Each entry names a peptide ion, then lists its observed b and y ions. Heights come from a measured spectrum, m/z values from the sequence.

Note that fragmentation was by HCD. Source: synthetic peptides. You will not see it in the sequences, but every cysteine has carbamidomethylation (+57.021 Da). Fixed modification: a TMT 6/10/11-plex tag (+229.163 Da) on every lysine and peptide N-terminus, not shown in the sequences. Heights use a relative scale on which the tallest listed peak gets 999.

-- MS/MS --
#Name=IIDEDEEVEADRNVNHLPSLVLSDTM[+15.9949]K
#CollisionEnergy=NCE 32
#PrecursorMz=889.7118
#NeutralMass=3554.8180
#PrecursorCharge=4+
m/z (Th),Intensity,ion
343.254,55,b1
376.276,222,y1
523.311,55,y2
571.365,55,b3
624.359,166,y3
668.373,166,y10 2+
703.341,611,b16 3+
739.386,166,y4
741.036,333,b17 3+
802.398,222,b19 3+
815.435,111,b5
826.418,500,y5
840.092,166,b20 3+
871.457,55,y21 3+
873.115,222,b21 3+
879.423,55,b13 2+
910.810,55,b22 3+
928.957,111,b14 2+
939.502,389,y6
944.477,55,b6
978.163,55,b24 3+
985.979,999,b15 2+
1038.570,111,y7
1054.508,721,b16 2+
1073.520,55,b7
1111.050,721,b17 2+
1335.739,278,y10

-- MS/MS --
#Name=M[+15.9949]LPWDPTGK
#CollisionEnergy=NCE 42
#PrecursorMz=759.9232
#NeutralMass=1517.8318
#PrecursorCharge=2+
m/z (Th),Intensity,ion
316.202,10,y4 2+
376.276,130,y1
377.206,310,b1
433.297,220,y2
490.290,60,b2
534.345,100,y3
631.398,999,y4
746.425,100,y5
888.449,20,b5
932.504,30,y6
1029.557,120,y7
1142.641,10,y8

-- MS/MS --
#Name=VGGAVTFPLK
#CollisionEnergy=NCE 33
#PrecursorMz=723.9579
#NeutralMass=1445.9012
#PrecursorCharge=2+
m/z (Th),Intensity,ion
329.239,500,b1
376.276,519,y1
386.260,150,b2
443.282,120,b3
489.360,40,y2
514.319,360,b4
586.413,999,y3
613.387,400,b5
714.435,410,b6
733.481,260,y4
834.529,310,y5
861.503,390,b7
933.597,120,y6
1004.634,70,y7
1061.656,60,y8
1071.640,110,b9
1118.677,260,y9

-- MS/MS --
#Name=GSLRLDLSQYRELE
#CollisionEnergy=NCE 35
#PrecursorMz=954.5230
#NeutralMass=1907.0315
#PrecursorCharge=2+
m/z (Th),Intensity,ion
148.060,70,y1
261.145,80,y2
287.192,80,b1
374.224,70,b2
487.308,60,b3
546.288,60,y4
600.351,90,b9 2+
643.409,150,b4
681.883,100,b10 2+
709.352,70,y5
759.933,400,b11 2+
767.915,110,y12 2+
811.431,40,y13 2+
824.454,480,b12 2+
871.520,999,b6
880.996,290,b13 2+
984.604,50,b7
1037.526,849,y8
1071.636,40,b8
1152.553,80,y9
1265.637,70,y10

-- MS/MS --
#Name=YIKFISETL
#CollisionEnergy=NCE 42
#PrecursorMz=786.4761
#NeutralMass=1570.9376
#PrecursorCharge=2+
m/z (Th),Intensity,ion
132.102,80,y1
233.150,140,y2
393.234,999,b1
505.826,719,b4 2+
506.318,839,b2
562.368,290,b5 2+
605.884,250,b6 2+
670.405,180,b7 2+
720.929,40,b8 2+
863.576,110,b3
1010.644,80,b4
1066.635,70,y7
1123.728,20,b5
1179.719,30,y8